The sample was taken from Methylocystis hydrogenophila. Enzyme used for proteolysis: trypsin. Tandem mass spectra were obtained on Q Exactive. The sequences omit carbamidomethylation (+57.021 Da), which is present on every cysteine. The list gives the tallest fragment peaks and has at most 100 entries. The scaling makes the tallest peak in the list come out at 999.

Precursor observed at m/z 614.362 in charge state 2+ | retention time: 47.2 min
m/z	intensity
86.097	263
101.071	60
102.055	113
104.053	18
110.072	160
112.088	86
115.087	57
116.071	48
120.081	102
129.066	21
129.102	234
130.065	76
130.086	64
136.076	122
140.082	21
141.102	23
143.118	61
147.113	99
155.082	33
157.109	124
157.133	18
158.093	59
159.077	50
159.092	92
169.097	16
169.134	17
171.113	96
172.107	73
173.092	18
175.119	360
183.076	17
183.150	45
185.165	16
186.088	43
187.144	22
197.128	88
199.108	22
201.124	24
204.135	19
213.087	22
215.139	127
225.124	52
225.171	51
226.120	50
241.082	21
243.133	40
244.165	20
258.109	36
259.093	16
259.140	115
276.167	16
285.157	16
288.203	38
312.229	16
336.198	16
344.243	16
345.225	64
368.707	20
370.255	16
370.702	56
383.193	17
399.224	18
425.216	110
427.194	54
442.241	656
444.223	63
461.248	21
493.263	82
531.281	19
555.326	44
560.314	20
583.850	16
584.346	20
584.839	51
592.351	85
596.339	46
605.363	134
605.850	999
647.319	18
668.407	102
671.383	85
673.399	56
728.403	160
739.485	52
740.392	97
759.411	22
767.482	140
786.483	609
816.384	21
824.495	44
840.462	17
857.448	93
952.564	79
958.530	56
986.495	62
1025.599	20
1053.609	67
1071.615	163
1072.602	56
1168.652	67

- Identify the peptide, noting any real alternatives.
  RLGDIVIGQTR (highly likely, 90%); alternatively RLGDIIVGQTR (less likely, 5%)

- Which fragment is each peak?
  [(86.10, "immonium L/I"), (101.07, "immonium Q"), (112.09, "immonium R-NH3"), (143.12, "internal-LG-CO"), (157.11, "y1-H2O"), (158.09, "y1-NH3"), (171.11, "internal-LG"), (175.12, "y1"), (186.09, "internal-GQ"), (259.14, "y2-NH3"), (276.17, "y2"), (399.22, "internal-LGDI"), (425.22, "b4-NH3"), (442.24, "b4"), (444.22, "y4-NH3"), (461.25, "y4"), (555.33, "b5"), (605.36, "parent-H2O++"), (605.85, "parent-NH3++"), (673.40, "y6"), (739.49, "a7"), (767.48, "b7"), (786.48, "y7"), (824.50, "b8"), (952.56, "b9"), (958.53, "y9"), (1053.61, "b10"), (1071.62, "y10")]

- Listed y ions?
  y1, y2, y4, y6, y7, y9 and y10.